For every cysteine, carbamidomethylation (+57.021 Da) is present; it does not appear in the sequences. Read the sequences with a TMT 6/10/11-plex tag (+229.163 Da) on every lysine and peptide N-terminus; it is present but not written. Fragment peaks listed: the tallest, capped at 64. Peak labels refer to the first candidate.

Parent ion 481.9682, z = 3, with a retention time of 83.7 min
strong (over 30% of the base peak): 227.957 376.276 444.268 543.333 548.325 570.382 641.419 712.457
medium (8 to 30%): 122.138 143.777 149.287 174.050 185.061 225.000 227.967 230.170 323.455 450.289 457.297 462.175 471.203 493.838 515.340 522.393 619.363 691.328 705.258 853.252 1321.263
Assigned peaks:
376.276,y(1)+ +K
548.325,y(3)+ +GD
619.363,y(4)+ +A
457.297,b(2)+ +NI
570.382,b(3)+ +L
641.419,b(4)+ +A
712.457,b(5)+ +A
230.170,tag ion
Peptide: NILAALAGDK (0.99)
Formula: C59[13C]8H116N14[15N]2O18
Calculated mass: 1442.8863 Da
Mass error: -2.4 ppm
Cleavages seen: 7 of 9
Neutral mass: 1442.883 Da

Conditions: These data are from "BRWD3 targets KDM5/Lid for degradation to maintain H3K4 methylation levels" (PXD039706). The sample was taken from Drosophila melanogaster. Conditions of this sample: material: embryos; time: 18-24 h after egg laying; extract: anti-HA immunoprecipitation; mixed conditions: BRWD3-HA IP and Oregon-R control IP, 3 replicates each. Proteolysis: trypsin. How were the spectra acquired? On Orbitrap Fusion, using HCD.